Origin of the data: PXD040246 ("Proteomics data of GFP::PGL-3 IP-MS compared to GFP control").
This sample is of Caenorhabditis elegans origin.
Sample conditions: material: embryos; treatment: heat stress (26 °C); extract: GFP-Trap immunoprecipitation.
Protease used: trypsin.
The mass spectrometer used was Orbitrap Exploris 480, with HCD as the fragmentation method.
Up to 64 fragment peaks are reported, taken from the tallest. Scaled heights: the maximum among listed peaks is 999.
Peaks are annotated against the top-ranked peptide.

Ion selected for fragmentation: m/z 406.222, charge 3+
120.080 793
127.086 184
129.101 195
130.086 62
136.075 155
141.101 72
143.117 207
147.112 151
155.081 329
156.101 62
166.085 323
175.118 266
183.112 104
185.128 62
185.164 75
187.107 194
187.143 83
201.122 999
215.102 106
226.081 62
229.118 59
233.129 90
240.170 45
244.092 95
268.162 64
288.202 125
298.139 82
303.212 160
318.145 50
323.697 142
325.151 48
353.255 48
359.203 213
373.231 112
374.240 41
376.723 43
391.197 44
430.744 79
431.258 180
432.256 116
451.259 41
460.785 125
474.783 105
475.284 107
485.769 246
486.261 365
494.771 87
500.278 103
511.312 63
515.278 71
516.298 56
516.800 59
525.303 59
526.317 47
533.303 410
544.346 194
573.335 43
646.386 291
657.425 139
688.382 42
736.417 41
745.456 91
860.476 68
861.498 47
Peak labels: {"175.118": "y1", "303.212": "y2", "432.256": "y3", "533.303": "y4", "646.386": "y5", "323.697": "y5²⁺", "745.456": "y6", "373.231": "y6²⁺", "860.476": "y7", "430.744": "y7²⁺", "494.771": "y8²⁺", "229.118": "b2", "485.769": "y8-H2O²⁺", "486.261": "y8-NH3²⁺", "201.122": "a2"}
Leading candidate: DLQDVITEKR, probability 0.99
Modifications: none
Share of listed intensity explained: 38%
Backbone bonds with an ion: 8 of 9
Protein's organism: Caenorhabditis elegans
Precursor neutral mass: 1215.644 Da